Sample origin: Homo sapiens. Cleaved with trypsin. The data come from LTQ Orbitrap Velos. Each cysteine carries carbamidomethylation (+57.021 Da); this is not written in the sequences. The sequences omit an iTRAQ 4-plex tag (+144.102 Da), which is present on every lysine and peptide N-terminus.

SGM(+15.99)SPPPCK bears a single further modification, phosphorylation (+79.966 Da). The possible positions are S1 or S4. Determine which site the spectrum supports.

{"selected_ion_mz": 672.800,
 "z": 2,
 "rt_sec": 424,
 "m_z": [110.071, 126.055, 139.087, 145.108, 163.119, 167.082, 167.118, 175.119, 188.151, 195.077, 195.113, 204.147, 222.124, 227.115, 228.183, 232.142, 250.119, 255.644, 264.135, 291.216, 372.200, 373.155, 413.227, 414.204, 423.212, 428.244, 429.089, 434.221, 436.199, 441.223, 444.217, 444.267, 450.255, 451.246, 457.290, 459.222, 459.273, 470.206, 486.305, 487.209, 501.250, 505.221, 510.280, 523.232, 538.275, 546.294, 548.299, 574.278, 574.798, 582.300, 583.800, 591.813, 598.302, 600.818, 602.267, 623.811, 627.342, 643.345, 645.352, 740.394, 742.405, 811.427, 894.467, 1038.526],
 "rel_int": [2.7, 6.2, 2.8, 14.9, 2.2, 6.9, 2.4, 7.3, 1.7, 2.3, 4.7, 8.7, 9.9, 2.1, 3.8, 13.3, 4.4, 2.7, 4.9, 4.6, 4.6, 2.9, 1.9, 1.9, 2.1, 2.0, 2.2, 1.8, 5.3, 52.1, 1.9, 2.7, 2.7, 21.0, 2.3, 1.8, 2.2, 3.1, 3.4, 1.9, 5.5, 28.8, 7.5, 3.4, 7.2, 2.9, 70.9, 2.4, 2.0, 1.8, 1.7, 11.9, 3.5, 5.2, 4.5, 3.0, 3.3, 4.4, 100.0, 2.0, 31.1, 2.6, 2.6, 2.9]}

S4 carries the modification: SGM(+15.99)S(+79.97)PPPCK. The ion evidence from b1 at 232.142 and b3 at 436.199 matches a modified S4 and not a modification on S1.

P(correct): 0.99
Ion assignments: whole tag (145.11), internal-PP-CO (167.12), internal-PP (195.11), a1 (204.15), b1 (232.14), y1 (291.22), b3-CH4SO (372.20), y2-NH3 (434.22), b3 (436.20), y2 (451.25), b4-H3PO4 (505.22), y3 (548.30), b5-H3PO4 (602.27), parent-H3PO4²⁺ (623.81), y4-H2O (627.34), y4 (645.35), y5 (742.41), y6-H3PO4 (811.43)